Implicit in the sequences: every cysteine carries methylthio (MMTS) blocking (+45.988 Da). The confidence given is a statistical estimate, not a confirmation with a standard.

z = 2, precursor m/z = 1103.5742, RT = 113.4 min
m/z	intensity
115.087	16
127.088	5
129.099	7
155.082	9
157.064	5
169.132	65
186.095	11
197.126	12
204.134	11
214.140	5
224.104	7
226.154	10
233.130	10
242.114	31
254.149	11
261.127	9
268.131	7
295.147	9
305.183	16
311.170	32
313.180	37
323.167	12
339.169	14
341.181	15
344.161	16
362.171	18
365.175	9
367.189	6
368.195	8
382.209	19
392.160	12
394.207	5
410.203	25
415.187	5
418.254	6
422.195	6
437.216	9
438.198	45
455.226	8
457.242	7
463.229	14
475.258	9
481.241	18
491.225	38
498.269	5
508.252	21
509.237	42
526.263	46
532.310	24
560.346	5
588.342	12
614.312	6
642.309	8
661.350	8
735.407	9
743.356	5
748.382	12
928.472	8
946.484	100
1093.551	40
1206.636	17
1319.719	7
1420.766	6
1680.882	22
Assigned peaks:
m/z 946.484: y10
m/z 169.132: internal-PV-CO
m/z 526.263: b6
m/z 438.198: b5-NH3
m/z 509.237: b6-NH3
m/z 1093.551: y11
m/z 311.170: internal-PVN
m/z 242.114: b3
m/z 532.310: y6
m/z 1680.882: y16
m/z 508.252: b6-H2O
m/z 382.209: internal-PVNA
m/z 362.171: internal-PYT
m/z 1206.636: y12
m/z 305.183: y3
m/z 344.161: internal-PYT-H2O
m/z 341.181: b4
m/z 748.382: y8
m/z 197.126: internal-PV
m/z 588.342: internal-PYTLL
m/z 204.134: y2
m/z 254.149: internal-GPV
m/z 155.082: internal-GP
m/z 437.216: b5-H2O
m/z 475.258: internal-PYTL
m/z 735.407: internal-PYTLLF
m/z 368.195: internal-GPVN
m/z 661.350: y7
m/z 928.472: y10-H2O
m/z 455.226: b5
m/z 224.104: b3-H2O
m/z 1319.719: y13
m/z 1420.766: y14
m/z 498.269: a6
m/z 127.088: internal-GP-CO
Potential peptides:
  SGPVNAPYTLLFPTSEGGLTGK (0.99)
Modified residues: none
Chemical formula: C100H156N24O32
Monoisotopic mass: 2205.1317 Da
Precursor mass error: +1.0 ppm
Bonds covered: 14 of 21
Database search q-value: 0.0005
Observed mass: 2205.134 Da
Order taken from the database: S1-P3, P7-Y8, P13-T14, G17-L19, G21-K22

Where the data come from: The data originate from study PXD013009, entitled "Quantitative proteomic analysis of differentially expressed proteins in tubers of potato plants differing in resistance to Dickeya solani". This sample is of Solanum tuberosum origin. Experimental condition: material: tuber tissue. The enzyme used for digestion was trypsin. The instrument in this experiment was Q Exactive.